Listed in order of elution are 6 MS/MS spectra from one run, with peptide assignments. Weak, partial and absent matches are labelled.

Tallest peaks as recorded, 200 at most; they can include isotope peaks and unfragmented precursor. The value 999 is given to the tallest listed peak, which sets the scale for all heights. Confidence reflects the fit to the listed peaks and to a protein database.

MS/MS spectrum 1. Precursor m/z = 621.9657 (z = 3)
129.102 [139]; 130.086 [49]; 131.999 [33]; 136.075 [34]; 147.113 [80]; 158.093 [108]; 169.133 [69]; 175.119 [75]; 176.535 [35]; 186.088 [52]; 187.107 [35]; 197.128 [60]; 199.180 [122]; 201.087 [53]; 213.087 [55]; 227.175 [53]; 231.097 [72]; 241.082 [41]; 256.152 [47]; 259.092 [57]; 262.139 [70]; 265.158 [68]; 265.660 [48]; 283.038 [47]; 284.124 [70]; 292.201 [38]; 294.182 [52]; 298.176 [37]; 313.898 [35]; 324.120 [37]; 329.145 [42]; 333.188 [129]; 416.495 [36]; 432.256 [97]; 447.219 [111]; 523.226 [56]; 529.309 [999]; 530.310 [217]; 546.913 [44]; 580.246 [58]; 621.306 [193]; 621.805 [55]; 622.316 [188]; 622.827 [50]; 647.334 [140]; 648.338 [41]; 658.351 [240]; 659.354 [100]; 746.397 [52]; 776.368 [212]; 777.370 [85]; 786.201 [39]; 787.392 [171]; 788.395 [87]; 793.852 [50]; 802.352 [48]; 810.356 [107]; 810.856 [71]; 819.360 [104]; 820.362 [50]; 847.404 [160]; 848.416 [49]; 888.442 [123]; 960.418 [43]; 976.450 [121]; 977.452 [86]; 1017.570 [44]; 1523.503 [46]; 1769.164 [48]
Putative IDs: {"VN[Deamidated]GNHGPVAETEEPVTGR": "very likely", "VNGN[Deamidated]HGPVAETEEPVTGR": "long shot"}
These differ only in where the modification sits.
Share of listed intensity explained: 59%; Protein match: Phenylalanine-4-hydroxylase (PAH, A0A671WTF0); Measured neutral mass: 1862.875 Da
What each peak is (first sequence): y1-NH3 = 158.093, PV-CO internal = 169.133, y1 = 175.119, a2 = 187.107, PV internal = 197.128, AE internal = 201.087, ET-H2O internal = 213.087, ET internal = 231.097, EE-H2O internal = 241.082, y5-H2O++ = 256.152, EE internal = 259.092, y5++ = 265.158, y5++ iso1 = 265.660, PVT internal = 298.176, y3 = 333.188, y4 = 432.256, b5 = 523.226, y5 = 529.309, y5 iso1 = 530.310, b6 = 580.246, y6 = 658.351, y6 iso1 = 659.354, b8 = 776.368, b8 iso1 = 777.370, y7 = 787.392, y7 iso1 = 788.395, b9 = 847.404, y8 = 888.442, b10 = 976.450, b10 iso1 = 977.452

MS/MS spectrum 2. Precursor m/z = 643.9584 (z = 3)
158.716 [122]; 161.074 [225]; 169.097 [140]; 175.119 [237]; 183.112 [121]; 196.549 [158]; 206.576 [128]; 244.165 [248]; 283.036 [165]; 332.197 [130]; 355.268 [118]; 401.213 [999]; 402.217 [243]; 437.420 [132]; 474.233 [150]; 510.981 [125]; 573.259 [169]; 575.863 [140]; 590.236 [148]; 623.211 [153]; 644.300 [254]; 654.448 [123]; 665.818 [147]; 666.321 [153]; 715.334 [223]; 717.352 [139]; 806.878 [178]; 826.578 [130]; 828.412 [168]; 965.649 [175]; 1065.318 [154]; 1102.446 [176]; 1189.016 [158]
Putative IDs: {"GMEPADPDAPVLAAGDPER with a sodium ion in place of a proton (+21.982 Da); the site is not settled": "toss-up"}
Measured neutral mass: 1928.853 Da
What each peak is: a2 = 161.074, PA internal = 169.097, y1 = 175.119, y3 = 401.213, y3 iso1 = 402.217, y5 = 573.259, b6 = 623.211, y7 = 715.334, y16++ = 806.878, y8 = 828.412, b11 = 1102.446

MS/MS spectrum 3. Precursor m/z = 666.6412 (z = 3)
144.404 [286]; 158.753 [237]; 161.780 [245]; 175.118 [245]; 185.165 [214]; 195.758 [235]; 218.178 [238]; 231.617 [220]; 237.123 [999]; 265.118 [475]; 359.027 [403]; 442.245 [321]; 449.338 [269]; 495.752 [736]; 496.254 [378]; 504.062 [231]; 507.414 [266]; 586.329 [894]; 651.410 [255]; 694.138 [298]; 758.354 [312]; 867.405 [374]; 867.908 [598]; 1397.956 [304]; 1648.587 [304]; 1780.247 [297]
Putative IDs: {"TYFAHWSDLGPDSPQVR plus a sodium ion in place of a proton (+21.982 Da), site not determined": "toss-up"}
Measured neutral mass: 1996.902 Da
What each peak is: y1 = 175.118, a2 = 237.123, b2 = 265.118, y9++ = 495.752, y9++ iso1 = 496.254, y5 = 586.329, y13++ = 758.354, y15++ = 867.405, y15++ iso1 = 867.908

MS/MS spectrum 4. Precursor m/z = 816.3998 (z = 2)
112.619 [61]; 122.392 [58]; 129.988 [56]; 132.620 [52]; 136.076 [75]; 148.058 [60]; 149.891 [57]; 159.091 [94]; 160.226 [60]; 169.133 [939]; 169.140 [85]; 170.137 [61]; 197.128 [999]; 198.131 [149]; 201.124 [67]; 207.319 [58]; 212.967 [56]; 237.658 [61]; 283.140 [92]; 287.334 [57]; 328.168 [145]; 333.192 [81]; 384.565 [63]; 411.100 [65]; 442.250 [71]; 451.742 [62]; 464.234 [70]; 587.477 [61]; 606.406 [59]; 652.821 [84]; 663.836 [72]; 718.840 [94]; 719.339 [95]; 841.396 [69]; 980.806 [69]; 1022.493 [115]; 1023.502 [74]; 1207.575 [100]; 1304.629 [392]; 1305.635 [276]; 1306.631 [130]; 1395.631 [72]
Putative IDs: {"PVMPGQSLQTEMWK": "very likely"}
Share of listed intensity explained: 70%; Protein match: Peroxisomal multifunctional enzyme type 2 (HSD17B4, A0A671UV56); Measured neutral mass: 1630.785 Da
What each peak is: imm W = 159.091, a2 = 169.133, a2 iso1 = 170.137, b2 = 197.128, b2 iso1 = 198.131, SL internal = 201.124, PGQ internal = 283.140, b3 = 328.168, y2 = 333.192, y3 = 464.234, y11++ = 652.821, y8 = 1022.493, y8 iso1 = 1023.502, y10 = 1207.575, y11 = 1304.629, y11 iso1 = 1305.635, y11 iso2 = 1306.631

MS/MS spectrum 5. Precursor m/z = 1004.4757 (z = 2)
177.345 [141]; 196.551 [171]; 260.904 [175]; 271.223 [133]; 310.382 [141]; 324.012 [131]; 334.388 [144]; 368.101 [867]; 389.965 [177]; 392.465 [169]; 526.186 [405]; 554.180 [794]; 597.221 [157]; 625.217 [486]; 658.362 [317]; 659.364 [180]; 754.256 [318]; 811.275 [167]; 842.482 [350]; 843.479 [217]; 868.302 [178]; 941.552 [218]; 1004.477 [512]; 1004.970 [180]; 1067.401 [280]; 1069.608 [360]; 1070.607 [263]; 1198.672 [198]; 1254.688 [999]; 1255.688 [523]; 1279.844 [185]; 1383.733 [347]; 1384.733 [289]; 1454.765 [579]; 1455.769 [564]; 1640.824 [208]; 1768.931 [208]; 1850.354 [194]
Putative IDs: {"C[Pyro-carbamidomethyl]SHWAEGGAGAVALGQAVQR": "likely"}
Measured neutral mass: 2006.937 Da
What each peak is: b3 = 368.101, a4 = 526.186, b4 = 554.180, a5 = 597.221, b5 = 625.217, y6 = 658.362, y6 iso1 = 659.364, b6 = 754.256, b7 = 811.275, y8 = 842.482, y8 iso1 = 843.479, b8 = 868.302, y9 = 941.552, parent++ = 1004.477, parent++ iso1 = 1004.970, b11 = 1067.401, y11 = 1069.608, y11 iso1 = 1070.607, y14 = 1254.688, y14 iso1 = 1255.688, y15 = 1383.733, y15 iso1 = 1384.733, y16 = 1454.765, y16 iso1 = 1455.769

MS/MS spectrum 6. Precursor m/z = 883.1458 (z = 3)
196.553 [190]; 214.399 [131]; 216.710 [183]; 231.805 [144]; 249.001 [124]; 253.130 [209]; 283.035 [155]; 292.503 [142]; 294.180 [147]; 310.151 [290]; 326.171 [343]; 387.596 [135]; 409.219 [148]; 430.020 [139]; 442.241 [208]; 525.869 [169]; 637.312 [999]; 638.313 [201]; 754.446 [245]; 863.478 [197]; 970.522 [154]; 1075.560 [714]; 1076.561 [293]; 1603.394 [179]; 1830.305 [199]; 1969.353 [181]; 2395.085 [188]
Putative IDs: {"KADIINVVSGPITYTPDLLPMVGPH": "very likely"}
Share of listed intensity explained: 57%; Protein match: Dimethylglycine dehydrogenase, mitochondrial (DMGDH, A0A671VKX2); Measured neutral mass: 2646.416 Da
What each peak is: y2 = 253.130, y3 = 310.151, PDL internal = 326.171, y4 = 409.219, y6 = 637.312, y6 iso1 = 638.313, b7 = 754.446, y8 = 863.478, y10 = 1075.560, y10 iso1 = 1076.561

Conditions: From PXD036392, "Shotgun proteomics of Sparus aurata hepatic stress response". organism=Sparus aurata. Sample details: material: liver; trial: hypoxia; time: 48 h. Proteins were proteolysed with trypsin. Spectra from Q Exactive.